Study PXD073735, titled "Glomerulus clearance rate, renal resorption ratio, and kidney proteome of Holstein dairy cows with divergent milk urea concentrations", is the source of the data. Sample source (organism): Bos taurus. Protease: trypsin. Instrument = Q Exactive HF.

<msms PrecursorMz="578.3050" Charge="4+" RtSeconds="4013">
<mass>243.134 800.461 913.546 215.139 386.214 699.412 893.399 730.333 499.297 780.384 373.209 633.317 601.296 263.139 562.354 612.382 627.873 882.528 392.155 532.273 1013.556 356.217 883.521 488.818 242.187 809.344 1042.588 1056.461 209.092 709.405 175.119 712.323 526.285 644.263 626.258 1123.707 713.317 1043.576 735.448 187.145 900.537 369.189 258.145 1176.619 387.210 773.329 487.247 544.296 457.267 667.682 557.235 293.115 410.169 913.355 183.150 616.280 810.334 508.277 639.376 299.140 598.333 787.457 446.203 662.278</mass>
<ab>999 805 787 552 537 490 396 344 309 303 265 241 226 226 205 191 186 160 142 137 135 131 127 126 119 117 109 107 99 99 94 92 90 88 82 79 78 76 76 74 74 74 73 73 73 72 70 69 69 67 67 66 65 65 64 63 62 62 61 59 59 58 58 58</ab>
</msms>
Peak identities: 373.209 (y3), 487.247 (y4), 601.296 (y5), 730.333 (y6), 893.399 (y7), 1056.461 (y8), 242.187 (b2), 488.818 (b9²⁺), 1123.707 (b10), 562.354 (b10²⁺), 627.873 (b11²⁺), 709.405 (b12²⁺), 258.145 (y2-H2O), 712.323 (y6-H2O), 713.317 (y6-NH3)
Candidates:
1. IKPTRPIGLFMYYENNPEK | 99%
Elemental formula: C107H164N26O29S | Calculated monoisotopic mass: 2309.1878 Da | Bond coverage: 9 of 18 | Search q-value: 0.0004 | Protein match: Acyl-coenzyme A synthetase ACSM1, mitochondrial (ACSM1, Q9BEA2) | Residues: 420-438 | Species: Bos taurus | Residues the ladder does not order: I1-K2, P3-L9, P17-K19